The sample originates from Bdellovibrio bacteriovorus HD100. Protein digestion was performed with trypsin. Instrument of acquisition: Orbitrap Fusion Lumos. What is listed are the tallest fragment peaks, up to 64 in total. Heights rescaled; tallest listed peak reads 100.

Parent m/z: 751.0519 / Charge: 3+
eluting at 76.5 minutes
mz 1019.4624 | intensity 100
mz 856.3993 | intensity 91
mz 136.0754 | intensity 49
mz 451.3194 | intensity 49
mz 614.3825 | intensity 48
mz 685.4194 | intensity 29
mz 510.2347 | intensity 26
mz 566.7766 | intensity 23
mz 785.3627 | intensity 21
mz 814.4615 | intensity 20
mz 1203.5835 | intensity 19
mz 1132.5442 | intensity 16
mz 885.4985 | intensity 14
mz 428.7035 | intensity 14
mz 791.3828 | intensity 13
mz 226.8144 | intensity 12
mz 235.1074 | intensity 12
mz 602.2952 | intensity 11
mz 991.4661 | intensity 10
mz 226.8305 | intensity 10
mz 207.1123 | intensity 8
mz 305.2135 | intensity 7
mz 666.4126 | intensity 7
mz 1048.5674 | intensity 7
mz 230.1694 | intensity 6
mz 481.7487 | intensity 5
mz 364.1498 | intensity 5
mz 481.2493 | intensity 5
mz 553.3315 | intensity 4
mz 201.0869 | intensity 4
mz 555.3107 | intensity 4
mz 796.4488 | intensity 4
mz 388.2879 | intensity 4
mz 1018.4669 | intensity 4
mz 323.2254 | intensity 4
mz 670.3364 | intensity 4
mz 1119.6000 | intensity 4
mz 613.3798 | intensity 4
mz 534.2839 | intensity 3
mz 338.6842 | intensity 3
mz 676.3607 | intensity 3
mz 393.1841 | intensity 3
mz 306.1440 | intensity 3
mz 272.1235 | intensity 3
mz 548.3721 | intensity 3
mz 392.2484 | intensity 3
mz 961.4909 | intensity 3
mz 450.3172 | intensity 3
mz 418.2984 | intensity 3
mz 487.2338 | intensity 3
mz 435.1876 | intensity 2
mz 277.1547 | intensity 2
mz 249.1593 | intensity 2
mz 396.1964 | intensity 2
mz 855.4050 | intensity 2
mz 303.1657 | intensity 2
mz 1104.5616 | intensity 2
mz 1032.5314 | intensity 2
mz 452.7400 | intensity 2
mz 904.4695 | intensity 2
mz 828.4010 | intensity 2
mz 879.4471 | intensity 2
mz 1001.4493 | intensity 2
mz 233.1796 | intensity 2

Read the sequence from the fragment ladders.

The precursor m/z of 751.0519 at charge 3+ translates to a neutral mass of 2250.134 Da.

Here is the y series, read from the C-terminus and starting from water plus a proton (19.018):
y1 451.3194: +432.3016 = K(+304.21)
y2 614.3825: +163.0631 = Y
y3 685.4194: +71.0369 = A
y4 814.4615: +129.0421 = E
y5 885.4985: +71.0370 = A
y6 1048.5674: +163.0689 = Y
y7 1119.6000: +71.0326 = A
From the last y ion up to MH+: 1131.54 = a gap that this step does not resolve

With a proton (1.007) as the starting point, the b ladder from the N-terminus reads:
b1 392.2484: +391.2411 = S with the terminal +304.21
b2 555.3107: +163.0623 = Y
b3 670.3364: +115.0257 = D
b4 785.3627: +115.0263 = D
b5 856.3993: +71.0366 = A
b6 1019.4624: +163.0631 = Y
b7 1132.5442: +113.0818 = L/I
b8 1203.5835: +71.0393 = A

The peptide (tmtpro)-SYDDAYIAYAEAYK(tmtpro) is the match, with a theoretical mass of 2250.134 Da. Note that the steps do not separate L from I.

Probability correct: 0.99
Fragment assignments: 136.0754 imm. Y | 201.0869 int AE | 207.1123 int AY-28 | 235.1074 int AY | 249.1593 int YI-28 | 272.1235 int AEA | 277.1547 int YI | 305.2135 tag ion | 306.1440 int AYA | 364.1498 int YAE | 392.2484 b(1) | 435.1876 int AYAE | 451.3194 y(1) | 555.3107 b(2) | 614.3825 y(2) | 670.3364 b(3) | 685.4194 y(3) | 785.3627 b(4) | 796.4488 y(4)-18 | 814.4615 y(4) | 828.4010 a(5) | 856.3993 b(5) | 885.4985 y(5) | 991.4661 a(6) | 1001.4493 b(6)-18 | 1019.4624 b(6) | 1048.5674 y(6) | 1119.6000 y(7) | 1132.5442 b(7) | 1203.5835 b(8)